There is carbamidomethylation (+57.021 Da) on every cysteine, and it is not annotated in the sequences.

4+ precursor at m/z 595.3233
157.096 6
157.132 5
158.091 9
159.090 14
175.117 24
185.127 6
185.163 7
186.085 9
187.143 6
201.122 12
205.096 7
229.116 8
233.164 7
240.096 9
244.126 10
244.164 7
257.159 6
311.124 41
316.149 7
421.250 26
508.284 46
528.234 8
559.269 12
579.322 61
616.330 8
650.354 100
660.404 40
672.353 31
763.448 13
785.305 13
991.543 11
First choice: DKSDLIFGVQQGVDLIAASFVR (99%)
Calculated mass: 2377.2642 Da
Mass error: -0.0 ppm
Cleavages seen: 11 of 21
Precursor neutral mass: 2377.264 Da
Peak assignments: y6 = 650.354, y5 = 579.322, y4 = 508.284, b6 = 672.353, y3 = 421.250, y1 = 175.117, y7 = 763.448, b5 = 559.269, int DL-CO = 201.122, y9 = 991.543, b2 = 244.126, y1-NH3 = 158.091, int QG = 186.085, b11++ = 616.330, int DL = 229.116, int SDL = 316.149, int FG = 205.096, int IA = 185.127, y2-NH3 = 257.159, int GV = 157.096, int IA-CO = 157.132

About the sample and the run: Proteins were proteolysed with trypsin. Measurements were performed with Q Exactive as the instrument.